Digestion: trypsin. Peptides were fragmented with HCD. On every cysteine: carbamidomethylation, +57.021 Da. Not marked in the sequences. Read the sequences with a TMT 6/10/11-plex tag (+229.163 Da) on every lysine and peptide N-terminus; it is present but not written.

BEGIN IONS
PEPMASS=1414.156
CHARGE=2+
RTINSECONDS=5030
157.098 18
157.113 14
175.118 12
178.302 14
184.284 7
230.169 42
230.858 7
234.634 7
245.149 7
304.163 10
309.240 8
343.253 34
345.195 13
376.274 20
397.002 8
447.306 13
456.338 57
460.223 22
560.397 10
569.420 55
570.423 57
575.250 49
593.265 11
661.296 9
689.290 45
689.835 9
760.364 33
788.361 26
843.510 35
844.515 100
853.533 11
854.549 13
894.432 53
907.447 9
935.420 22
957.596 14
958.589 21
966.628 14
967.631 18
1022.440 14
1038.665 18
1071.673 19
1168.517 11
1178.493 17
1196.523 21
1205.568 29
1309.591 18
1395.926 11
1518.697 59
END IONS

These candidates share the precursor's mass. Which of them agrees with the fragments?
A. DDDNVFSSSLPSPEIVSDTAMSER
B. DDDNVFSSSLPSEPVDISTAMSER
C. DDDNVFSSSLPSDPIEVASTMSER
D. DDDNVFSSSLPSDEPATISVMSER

The answer is DDDNVFSSSLPSEPVDISTAMSER, option B. The number of matched b and y ions is 12 for A, 14 for B, 11 for C and 11 for D.

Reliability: firm, 99%
Annotation: 175.12 y1, 304.16 y2, 593.27 y5, 894.43 y8, 1205.57 y11, 1518.70 y14, 345.20 b1, 460.22 b2, 575.25 b3, 689.29 b4, 788.36 b5, 935.42 b6, 1196.52 b9, 1309.59 b10, 661.30 a4, 760.36 a5, 230.17 whole tag